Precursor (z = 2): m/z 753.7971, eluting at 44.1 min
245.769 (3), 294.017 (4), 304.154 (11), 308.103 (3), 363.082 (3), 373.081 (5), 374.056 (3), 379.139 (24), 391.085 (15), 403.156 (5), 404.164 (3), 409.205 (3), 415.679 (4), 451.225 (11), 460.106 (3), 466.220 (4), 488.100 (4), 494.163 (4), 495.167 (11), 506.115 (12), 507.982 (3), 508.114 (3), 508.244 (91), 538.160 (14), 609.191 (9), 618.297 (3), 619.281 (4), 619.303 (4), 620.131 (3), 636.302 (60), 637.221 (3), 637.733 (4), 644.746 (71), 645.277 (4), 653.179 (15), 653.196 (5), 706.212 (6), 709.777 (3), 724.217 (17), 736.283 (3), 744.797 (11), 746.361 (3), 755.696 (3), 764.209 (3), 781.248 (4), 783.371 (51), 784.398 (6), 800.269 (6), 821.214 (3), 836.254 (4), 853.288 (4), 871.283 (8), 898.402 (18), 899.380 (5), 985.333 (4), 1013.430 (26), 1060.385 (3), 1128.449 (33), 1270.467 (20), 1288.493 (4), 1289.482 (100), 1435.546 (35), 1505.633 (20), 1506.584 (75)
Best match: AFC(cam)DDDFQGFER, probability 0.99
Modified residues: carbamidomethylation on C3
Chemical formula: C65H87N17O23S
Monoisotopic mass: 1505.5881 Da
Explained intensity: 67%
Bonds covered: 9 of 11
Measured neutral mass: 1505.580 Da
Order not shown by the fragments: F10-R12
Labelled peaks: 308.10 is internal FC(cam), 379.14 is b3, 391.09 is internal C(cam)DD, 451.23 is y3, 494.16 is b4, 506.12 is internal C(cam)DDD, 508.24 is y4, 609.19 is b5, 618.30 is y5-H2O, 619.28 is y5-NH3, 636.30 is y5, 644.75 is y10^2, 706.21 is b6-H2O, 724.22 is b6, 744.80 is parent-H2O^2, 783.37 is y6, 871.28 is b7, 898.40 is y7, 1013.43 is y8, 1128.45 is y9, 1270.47 is y10-H2O, 1435.55 is y11, 1506.58 is parent

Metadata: The protein sample was treated with trypsin for digestion.